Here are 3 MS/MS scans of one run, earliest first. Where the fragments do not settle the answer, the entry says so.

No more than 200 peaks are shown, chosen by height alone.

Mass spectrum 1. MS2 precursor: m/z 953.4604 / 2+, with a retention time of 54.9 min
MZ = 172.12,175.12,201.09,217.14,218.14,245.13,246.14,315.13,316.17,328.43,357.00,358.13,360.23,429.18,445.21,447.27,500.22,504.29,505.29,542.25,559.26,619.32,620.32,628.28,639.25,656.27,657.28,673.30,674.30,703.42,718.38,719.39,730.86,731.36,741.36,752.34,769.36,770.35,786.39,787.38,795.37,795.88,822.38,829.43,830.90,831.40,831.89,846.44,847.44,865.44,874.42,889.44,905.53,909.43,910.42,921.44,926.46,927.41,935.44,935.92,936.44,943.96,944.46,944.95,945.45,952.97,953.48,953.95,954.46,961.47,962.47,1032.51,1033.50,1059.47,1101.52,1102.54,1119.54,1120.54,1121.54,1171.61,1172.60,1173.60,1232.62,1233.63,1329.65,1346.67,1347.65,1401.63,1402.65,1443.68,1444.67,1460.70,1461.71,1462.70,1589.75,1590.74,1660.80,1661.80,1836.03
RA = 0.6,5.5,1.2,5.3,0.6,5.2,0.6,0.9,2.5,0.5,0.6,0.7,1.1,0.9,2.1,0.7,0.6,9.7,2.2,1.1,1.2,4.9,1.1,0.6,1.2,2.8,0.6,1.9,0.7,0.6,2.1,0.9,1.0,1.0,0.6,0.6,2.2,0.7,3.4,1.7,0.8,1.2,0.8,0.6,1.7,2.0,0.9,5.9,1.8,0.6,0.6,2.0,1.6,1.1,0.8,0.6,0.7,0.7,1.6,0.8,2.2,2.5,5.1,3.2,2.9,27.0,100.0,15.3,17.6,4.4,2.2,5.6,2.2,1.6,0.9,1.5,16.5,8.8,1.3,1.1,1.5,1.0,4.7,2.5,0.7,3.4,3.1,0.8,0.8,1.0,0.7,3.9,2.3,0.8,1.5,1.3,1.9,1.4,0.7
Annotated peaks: y_1 = 175.12, y_3 = 360.23, y_4 = 447.27, y_5 = 504.29, y_6 = 619.32, y_7 = 718.38, y_8 = 846.44, y_9 = 961.47, y_10 = 1032.51, y_11 = 1119.54, y_12 = 1232.62, y_13 = 1346.67, y_14 = 1460.70, y_14++ = 730.86, y_15 = 1589.75, y_15++ = 795.37, y_16 = 1660.80, y_16++ = 830.90, b_2 = 245.13, b_3 = 316.17, b_4 = 445.21, b_5 = 559.26, b_6 = 673.30, b_7 = 786.39, b_9 = 944.46, b_10 = 1059.47, b_13 = 1401.63, y_8-NH3 = 829.43, y_11-H2O = 1101.52, y_13-NH3 = 1329.65, y_14-NH3 = 1443.68, y_16-NH3++ = 822.38, b_6-NH3 = 656.27, b_7-NH3 = 769.36, b_9-H2O = 926.46, b_9-NH3 = 927.41, a_2 = 217.14, parent-H2O++ = 943.96, internal AE = 201.09, internal AEN = 315.13, internal ENN = 358.13, a_2 isotope = 218.14, b_2 isotope = 246.14, y_5 isotope = 505.29, y_6 isotope = 620.32, b_6 isotope = 674.30, y_14++ isotope = 731.36, y_16++ isotope = 831.40, y_8 isotope = 847.44, y_9 isotope = 962.47, y_11-H2O isotope = 1102.54, y_11 isotope = 1120.54, y_11 2nd isotope = 1121.54, y_12 isotope = 1233.63, y_14 isotope = 1461.71, y_15 isotope = 1590.74, y_16 isotope = 1661.80
Candidates:
#1 MLAENNLSADQVDGSGKR with an M+1 precursor, probability 99%
Order taken from the database: M1-L2, G16-K17

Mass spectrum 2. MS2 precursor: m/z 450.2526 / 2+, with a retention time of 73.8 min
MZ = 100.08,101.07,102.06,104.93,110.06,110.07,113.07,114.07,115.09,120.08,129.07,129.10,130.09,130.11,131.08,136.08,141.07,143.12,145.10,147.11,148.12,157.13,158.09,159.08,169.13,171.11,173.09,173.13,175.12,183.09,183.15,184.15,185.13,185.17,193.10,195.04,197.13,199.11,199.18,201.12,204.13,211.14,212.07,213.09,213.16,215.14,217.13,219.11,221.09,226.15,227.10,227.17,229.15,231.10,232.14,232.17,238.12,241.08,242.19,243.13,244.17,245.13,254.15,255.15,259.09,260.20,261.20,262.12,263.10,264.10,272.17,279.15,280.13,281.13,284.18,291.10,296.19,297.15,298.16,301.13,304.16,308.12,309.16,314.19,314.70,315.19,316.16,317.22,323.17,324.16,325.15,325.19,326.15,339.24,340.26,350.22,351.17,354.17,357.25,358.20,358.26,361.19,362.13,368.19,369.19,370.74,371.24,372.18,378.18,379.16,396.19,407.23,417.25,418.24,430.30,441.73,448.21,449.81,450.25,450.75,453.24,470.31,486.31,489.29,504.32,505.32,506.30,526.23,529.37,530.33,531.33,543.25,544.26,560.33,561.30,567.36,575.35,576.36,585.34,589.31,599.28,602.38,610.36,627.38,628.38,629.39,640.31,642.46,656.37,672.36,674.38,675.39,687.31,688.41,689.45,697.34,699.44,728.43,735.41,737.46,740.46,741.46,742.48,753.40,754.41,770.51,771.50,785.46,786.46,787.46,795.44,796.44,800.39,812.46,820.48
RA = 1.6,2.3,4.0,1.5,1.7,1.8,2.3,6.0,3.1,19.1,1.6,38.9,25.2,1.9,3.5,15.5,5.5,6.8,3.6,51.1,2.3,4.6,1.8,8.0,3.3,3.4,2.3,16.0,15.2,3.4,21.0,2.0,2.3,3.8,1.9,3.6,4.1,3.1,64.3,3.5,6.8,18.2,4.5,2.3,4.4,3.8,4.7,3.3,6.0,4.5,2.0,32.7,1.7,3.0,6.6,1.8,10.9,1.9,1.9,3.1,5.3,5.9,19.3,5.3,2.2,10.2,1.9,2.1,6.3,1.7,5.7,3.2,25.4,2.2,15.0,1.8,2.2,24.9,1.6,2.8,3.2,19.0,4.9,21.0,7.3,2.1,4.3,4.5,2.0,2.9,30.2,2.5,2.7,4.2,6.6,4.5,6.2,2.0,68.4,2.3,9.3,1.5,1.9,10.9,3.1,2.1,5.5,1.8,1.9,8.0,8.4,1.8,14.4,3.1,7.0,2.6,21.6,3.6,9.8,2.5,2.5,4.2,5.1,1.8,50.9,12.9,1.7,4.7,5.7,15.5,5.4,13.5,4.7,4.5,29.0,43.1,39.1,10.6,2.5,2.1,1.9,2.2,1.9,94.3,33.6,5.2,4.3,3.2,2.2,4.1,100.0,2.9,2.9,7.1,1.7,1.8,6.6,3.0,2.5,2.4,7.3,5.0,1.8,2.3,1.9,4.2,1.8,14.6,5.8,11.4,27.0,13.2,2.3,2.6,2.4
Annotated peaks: y_1 = 147.11, y_2 = 260.20, y_3 = 357.25, y_4 = 504.32, y_5 = 575.35, y_7 = 785.46, b_2 = 212.07, b_3 = 325.15, b_4 = 396.19, b_6 = 640.31, y_1-H2O = 129.10, y_1-NH3 = 130.09, y_2-H2O = 242.19, y_3-H2O = 339.24, y_4-H2O = 486.31, b_2-NH3 = 195.04, b_3-NH3 = 308.12, b_4-H2O = 378.18, b_4-NH3 = 379.16, b_5-NH3 = 526.23, a_3 = 297.15, a_4 = 368.19, parent++ = 450.25, internal AFP = 316.16, F immonium = 120.08, y_1-H2O isotope = 130.11, y_1 isotope = 148.12, y_2 isotope = 261.20, a_3 isotope = 298.16, b_3 isotope = 326.15, y_3 isotope = 358.26, a_4 isotope = 369.19, parent++ isotope = 450.75, y_4 isotope = 505.32, y_5 isotope = 576.36, y_7 isotope = 786.46
Candidates:
#1 NN[Ammonia-loss]IAFPLK, probability 45%
#2 N[Ammonia-loss]NIAFPLK, probability 30%
#3 none of these, probability 25%
Positional isomers that this scan does not fully resolve.

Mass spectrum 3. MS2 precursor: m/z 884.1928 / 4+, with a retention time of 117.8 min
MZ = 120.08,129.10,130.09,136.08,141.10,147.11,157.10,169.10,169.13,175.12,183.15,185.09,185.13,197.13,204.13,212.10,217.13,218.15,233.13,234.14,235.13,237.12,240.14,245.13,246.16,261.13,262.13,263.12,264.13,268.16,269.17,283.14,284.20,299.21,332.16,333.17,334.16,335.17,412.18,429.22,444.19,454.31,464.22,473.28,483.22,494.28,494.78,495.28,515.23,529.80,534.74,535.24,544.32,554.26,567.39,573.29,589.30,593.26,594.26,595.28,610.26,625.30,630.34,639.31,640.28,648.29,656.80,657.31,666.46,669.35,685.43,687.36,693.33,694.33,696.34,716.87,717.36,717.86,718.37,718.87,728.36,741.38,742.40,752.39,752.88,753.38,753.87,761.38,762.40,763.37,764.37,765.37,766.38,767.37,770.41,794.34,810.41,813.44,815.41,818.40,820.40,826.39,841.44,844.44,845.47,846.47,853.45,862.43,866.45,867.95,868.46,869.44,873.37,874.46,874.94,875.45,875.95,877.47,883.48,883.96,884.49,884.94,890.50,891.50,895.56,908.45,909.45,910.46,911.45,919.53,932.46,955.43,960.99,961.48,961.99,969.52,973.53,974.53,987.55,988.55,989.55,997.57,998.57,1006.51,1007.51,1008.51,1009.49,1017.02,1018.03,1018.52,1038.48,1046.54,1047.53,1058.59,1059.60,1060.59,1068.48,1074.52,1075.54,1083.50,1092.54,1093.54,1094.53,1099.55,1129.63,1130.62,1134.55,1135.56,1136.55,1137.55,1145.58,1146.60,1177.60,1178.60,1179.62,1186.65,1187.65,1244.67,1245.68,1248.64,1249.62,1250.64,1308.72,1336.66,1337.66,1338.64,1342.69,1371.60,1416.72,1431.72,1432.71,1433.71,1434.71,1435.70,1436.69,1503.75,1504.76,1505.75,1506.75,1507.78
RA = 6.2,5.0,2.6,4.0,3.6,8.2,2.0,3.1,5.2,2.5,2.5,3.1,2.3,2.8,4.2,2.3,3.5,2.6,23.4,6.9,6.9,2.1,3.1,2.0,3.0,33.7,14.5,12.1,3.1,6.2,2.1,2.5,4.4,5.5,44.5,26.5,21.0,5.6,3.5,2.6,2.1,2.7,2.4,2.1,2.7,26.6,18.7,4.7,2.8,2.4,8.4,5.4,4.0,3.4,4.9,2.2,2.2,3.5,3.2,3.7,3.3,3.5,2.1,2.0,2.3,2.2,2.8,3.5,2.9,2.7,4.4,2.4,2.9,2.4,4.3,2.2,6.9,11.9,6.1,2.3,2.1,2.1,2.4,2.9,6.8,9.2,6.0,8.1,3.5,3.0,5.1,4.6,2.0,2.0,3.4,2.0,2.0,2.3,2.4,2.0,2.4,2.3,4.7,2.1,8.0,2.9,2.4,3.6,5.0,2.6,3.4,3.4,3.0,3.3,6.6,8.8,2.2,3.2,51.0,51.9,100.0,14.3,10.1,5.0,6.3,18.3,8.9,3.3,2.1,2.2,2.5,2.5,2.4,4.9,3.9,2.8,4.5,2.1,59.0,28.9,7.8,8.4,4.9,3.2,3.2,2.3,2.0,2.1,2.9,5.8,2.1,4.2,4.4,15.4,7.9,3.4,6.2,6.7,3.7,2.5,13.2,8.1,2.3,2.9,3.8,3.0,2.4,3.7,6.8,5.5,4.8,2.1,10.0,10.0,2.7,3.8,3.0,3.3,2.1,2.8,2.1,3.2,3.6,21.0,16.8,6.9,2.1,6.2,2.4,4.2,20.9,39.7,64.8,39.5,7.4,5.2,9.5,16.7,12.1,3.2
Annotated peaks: y_1 = 147.11, y_2 = 218.15, y_8 = 890.50, y_9 = 987.55, y_9++ = 494.28, y_10 = 1058.59, y_10++ = 529.80, y_11 = 1129.63, y_12 = 1186.65, b_3 = 299.21, b_7 = 761.38, b_8 = 908.45, b_10 = 1092.54, b_12 = 1336.66, b_13 = 1433.71, b_13++ = 717.36, y_1-H2O = 129.10, y_1-NH3 = 130.09, b_3-H2O++ = 141.10, b_10-H2O = 1074.52, internal AAP = 240.14, internal AVP = 268.16, internal PNA = 283.14, internal FPS = 332.16, internal PNAE = 412.18, internal FPSP = 429.22, internal PNAEA = 483.22, internal PNAEAA = 554.26, F immonium = 120.08, Y immonium = 136.08, internal AVP isotope = 269.17, y_9++ isotope = 494.78, y_9++ 2nd isotope = 495.28, b_13++ isotope = 717.86, y_8 isotope = 891.50, b_8 isotope = 909.45, b_8 2nd isotope = 910.46, y_9 isotope = 988.55, y_9 2nd isotope = 989.55, y_10 isotope = 1059.60, b_10 isotope = 1093.54, b_10 2nd isotope = 1094.53, y_12 isotope = 1187.65, b_12 isotope = 1337.66, b_13 isotope = 1434.71, b_13 2nd isotope = 1435.70
Candidates:
#1 KAVPSDYFPSPFPNAEAAAASNNGAAPPDFSLIAK with an M+1 precursor, probability 70%
#2 KAVPSDYFPSPFPNAEAAAASNN[Deamidated]GAAPPDFSLIAK, probability 15%
#3 none of these, probability 15%
Deamidation and a 13C precursor both add about 1 Da.

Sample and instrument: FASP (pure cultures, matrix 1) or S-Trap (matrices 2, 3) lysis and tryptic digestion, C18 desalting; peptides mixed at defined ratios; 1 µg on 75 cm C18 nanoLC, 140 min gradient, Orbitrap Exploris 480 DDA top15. The peptides come from proteins digested with trypsin. The instrument in this experiment was Orbitrap Exploris 480; ions were fragmented by HCD.